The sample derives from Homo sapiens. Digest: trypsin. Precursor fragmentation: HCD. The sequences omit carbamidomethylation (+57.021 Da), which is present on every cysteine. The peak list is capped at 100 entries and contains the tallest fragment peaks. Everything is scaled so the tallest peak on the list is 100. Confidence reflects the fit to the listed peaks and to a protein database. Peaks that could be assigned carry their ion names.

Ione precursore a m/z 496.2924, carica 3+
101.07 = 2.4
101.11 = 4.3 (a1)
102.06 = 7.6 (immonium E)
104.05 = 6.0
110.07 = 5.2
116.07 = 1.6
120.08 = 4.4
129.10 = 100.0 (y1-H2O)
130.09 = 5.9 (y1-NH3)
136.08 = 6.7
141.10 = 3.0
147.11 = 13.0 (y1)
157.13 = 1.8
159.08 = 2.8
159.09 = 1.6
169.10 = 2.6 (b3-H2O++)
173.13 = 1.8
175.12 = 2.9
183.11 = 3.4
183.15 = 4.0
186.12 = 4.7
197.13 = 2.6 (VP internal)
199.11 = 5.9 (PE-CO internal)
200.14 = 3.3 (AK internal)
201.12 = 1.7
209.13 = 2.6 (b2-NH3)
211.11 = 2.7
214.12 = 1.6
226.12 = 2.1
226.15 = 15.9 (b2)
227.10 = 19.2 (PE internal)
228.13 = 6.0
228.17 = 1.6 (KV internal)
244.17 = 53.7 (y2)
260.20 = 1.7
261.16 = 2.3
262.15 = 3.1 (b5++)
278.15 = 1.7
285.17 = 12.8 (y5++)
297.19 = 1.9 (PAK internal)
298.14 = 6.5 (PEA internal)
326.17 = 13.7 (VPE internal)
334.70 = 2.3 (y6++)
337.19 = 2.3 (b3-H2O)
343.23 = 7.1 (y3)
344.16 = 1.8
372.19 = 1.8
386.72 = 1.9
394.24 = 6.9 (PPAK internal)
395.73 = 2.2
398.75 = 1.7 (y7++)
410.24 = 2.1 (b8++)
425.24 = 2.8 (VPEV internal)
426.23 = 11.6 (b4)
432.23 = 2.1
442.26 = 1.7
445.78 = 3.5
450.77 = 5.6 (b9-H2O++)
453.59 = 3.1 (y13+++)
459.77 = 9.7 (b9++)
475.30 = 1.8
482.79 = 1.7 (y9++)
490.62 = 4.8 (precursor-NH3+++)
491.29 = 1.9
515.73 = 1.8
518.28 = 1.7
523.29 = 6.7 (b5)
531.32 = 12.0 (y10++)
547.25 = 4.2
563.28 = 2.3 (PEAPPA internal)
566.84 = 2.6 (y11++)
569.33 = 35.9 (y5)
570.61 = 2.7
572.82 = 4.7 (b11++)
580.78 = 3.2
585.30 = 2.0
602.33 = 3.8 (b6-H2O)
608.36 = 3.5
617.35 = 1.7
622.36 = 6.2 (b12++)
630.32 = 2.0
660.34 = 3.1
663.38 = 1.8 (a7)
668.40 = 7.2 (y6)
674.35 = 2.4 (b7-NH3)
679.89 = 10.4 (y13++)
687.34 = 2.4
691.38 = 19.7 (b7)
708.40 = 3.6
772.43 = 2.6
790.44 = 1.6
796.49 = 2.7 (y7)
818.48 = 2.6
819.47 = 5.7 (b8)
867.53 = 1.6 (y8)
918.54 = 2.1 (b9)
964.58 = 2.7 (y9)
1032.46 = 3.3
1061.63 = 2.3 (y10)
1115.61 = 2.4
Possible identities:
1. KPEAPPAKVPEVPK [very strong, 99%]
Modifications: none
Elemental formula: C69H115N17O19
Intensity explained: 78%
Bonds covered: 12 of 13
Protein match: Titin (TTN, Q8WZ42)
Location: 11668-11681
Taxon: Homo sapiens
Residues the ladder does not order: P10-E11